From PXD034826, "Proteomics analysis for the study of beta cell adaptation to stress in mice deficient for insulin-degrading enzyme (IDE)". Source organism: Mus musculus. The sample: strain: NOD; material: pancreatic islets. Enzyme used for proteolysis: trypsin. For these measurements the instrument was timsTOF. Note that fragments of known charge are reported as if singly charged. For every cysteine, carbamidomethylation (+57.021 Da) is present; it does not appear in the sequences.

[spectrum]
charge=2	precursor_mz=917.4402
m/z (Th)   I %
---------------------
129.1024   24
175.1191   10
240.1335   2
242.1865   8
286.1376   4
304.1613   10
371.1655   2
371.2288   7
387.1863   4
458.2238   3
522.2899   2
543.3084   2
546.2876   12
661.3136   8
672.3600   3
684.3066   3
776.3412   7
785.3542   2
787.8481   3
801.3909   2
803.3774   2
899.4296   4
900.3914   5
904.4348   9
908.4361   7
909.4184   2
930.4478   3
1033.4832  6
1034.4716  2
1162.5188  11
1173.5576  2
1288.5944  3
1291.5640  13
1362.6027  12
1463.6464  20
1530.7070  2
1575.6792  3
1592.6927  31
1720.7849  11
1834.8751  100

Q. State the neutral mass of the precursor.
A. The expression (m/z − 1.00728) × 2 evaluates to 1832.866 Da.

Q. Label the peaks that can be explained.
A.
1592.6927  y13
1463.6464  y12
1291.5640  y10
546.2876  y4
1362.6027  y11
1720.7849  y14
1162.5188  y9
304.1613  y2
175.1191  y1
904.4348  y7
661.3136  y5
242.1865  b2
908.4361  precursor-H2O++
776.3412  y6
371.2288  b3
1033.4832  y8
387.1863  internal EEK
1575.6792  y13-NH3
787.8481  y13-H2O++
1288.5944  b11
930.4478  b8
672.3600  b6
1173.5576  b10
1530.7070  b13
543.3084  b5
801.3909  b7

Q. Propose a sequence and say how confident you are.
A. LKETAEEEKDDLEER
Match confidence: 0.99

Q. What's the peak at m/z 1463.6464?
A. What appears at m/z 1463.6464 is y12, namely the last 12 residues (TAEEEKDDLEER), charge 1+.

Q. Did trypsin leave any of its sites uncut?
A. 2 in total, after K2 and K9.

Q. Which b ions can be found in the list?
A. b2, b3, b5, b6, b7, b8, b10, b11 and b13.